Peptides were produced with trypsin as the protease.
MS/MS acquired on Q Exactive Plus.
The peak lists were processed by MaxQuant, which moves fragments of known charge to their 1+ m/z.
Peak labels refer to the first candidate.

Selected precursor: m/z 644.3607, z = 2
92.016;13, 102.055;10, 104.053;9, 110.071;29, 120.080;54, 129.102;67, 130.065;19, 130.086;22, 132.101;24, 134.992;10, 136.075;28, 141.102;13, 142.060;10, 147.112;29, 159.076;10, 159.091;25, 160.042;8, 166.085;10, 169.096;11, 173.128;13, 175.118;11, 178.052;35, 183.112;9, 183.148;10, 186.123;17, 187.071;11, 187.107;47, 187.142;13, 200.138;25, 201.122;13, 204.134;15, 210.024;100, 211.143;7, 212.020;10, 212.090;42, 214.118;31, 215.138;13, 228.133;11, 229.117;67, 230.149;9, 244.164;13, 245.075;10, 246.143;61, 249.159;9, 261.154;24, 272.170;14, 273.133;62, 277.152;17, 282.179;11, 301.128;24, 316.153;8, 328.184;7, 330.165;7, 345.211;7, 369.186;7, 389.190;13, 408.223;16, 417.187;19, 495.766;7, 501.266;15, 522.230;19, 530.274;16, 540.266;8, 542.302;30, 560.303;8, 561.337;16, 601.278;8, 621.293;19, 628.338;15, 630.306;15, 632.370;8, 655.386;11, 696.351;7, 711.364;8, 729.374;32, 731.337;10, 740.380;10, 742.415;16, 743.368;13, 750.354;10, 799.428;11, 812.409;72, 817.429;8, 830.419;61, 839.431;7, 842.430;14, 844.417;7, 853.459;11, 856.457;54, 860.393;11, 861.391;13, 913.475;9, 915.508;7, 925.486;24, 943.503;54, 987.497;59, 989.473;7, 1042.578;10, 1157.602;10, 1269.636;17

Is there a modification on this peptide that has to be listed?
No, nothing to report.

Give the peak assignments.
132.101 (y1 +I), 246.143 (y2 +N), 345.211 (y3 +V), 230.149 (b2 +TK), 501.266 (b5 +GVD), 630.306 (b6 +E), 729.374 (b7 +V), 830.419 (b8 +T), 943.503 (b9 +I), 1042.578 (b10 +V), 228.133 (y2-H2O), 229.117 (y2-NH3), 328.184 (y3-NH3), 711.364 (b7-H2O), 812.409 (b8-H2O), 925.486 (b9-H2O), 915.508 (a9), 330.165 (internal EVT), 102.055 (immonium E)

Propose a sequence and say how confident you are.
TKGVDEVTIVNI (confidence 0.99)